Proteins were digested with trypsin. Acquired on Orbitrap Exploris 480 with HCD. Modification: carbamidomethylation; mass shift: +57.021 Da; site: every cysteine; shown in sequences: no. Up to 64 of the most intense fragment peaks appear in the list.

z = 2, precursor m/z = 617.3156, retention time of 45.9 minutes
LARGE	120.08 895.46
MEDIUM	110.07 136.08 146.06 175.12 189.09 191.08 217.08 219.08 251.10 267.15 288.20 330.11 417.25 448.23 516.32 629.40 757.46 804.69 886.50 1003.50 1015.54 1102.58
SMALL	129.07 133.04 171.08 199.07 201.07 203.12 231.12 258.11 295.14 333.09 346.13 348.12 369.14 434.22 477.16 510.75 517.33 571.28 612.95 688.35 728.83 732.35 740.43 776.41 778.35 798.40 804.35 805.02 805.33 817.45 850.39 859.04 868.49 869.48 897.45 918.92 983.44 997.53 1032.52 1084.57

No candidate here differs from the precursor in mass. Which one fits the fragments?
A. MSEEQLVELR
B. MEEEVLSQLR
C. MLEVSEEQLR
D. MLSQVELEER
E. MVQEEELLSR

A

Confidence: highly likely, 90%
Identified fragments:
1102.58 → y9
886.50 → y7
629.40 → y5
757.46 → y6
516.32 → y4
1015.54 → y8
417.25 → y3
217.08 → SE internal
191.08 → a2
288.20 → y2
175.12 → y1
219.08 → b2
330.11 → b3-H2O
189.09 → SE-CO internal
201.07 → b2-H2O
346.13 → SEE internal
740.43 → y6-NH3
1084.57 → y9-H2O
348.12 → b3
868.49 → y7-H2O
477.16 → b4
199.07 → SE-H2O internal
869.48 → y7-NH3
997.53 → y8-H2O
258.11 → EQ internal
Probably mixed in: FFTDYGCDIEHGSVCTYHPGAVHCVR, 5+, precursor 617.67. Ions: b2 295.14, y3 434.22, y4 571.28, y7 798.40, y8 895.46, y9 1032.52